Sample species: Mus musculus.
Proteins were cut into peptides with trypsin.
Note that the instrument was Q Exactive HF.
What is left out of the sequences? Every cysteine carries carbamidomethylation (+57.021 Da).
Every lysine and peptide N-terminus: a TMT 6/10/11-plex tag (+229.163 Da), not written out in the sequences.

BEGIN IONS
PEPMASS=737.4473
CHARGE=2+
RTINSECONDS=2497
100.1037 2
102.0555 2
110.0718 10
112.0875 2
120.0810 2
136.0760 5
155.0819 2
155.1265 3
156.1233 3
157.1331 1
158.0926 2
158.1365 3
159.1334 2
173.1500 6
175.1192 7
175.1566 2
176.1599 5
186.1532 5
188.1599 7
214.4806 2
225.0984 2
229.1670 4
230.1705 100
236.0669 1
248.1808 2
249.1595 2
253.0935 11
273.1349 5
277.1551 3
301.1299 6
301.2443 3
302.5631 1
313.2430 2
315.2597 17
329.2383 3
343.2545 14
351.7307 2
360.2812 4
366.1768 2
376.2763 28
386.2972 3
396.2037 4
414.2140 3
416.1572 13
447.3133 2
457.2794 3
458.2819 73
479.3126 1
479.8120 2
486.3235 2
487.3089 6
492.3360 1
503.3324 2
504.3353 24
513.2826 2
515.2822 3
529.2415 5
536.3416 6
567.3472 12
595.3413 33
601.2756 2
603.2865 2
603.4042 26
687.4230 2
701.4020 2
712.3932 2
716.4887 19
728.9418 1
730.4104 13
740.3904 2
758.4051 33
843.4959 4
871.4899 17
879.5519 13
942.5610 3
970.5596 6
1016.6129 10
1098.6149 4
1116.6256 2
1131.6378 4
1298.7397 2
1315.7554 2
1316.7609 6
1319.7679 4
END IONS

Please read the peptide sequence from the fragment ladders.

Since the precursor at m/z 737.4473 has charge 2+, its neutral mass is 1472.880 Da.

From a start of water plus a proton (19.018), the y ions read from the C-terminal end:
y1 376.2763: +357.2585 = K(+229.16)
y2 504.3353: +128.0590 = Q
y3 603.4042: +99.0689 = V
y4 716.4887: +113.0845 = L/I
y5 879.5519: +163.0632 = Y
y6 1016.6129: +137.0610 = H
y7 1131.6378: +115.0249 = D
Final y -> MH+: 342.25 = L/I with the terminal +229.16

Start at 1.007 (a proton) and follow the b series from the N-terminus:
b1 343.2545: +342.2472 = L/I with the terminal +229.16
b2 458.2819: +115.0274 = D
b3 595.3413: +137.0594 = H
b4 758.4051: +163.0638 = Y
b5 871.4899: +113.0848 = L/I
b6 970.5596: +99.0697 = V
b7 1098.6149: +128.0553 = Q
Interval from the last b ion to the full peptide (MH+ less H2O): 357.26 = K(+229.16)

Peptide matched to the spectrum: IDHYIVQK, computed mass 1472.876 Da. The masses do not tell L from I, so that choice is not read from the ladders.

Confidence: 0.99
Interpreted peaks: 110.0718 (H immonium), 136.0760 (Y immonium), 225.0984 (internal-DH-28), 230.1705 (tag ion), 249.1595 (internal-YI-28), 253.0935 (internal-DH), 273.1349 (internal-HY-28), 277.1551 (internal-YI), 301.1299 (internal-HY), 315.2597 (a1), 343.2545 (b1), 376.2763 (y1), 414.2140 (internal-HYI), 416.1572 (internal-DHY), 458.2819 (b2), 486.3235 (y2-18), 487.3089 (y2-17), 504.3353 (y2), 513.2826 (internal-HYIV), 529.2415 (internal-DHYI), 567.3472 (a3), 595.3413 (b3), 603.4042 (y3), 716.4887 (y4), 730.4104 (a4), 740.3904 (b4-18), 758.4051 (b4), 843.4959 (a5), 871.4899 (b5), 879.5519 (y5), 942.5610 (a6), 970.5596 (b6), 1016.6129 (y6), 1098.6149 (b7), 1131.6378 (y7)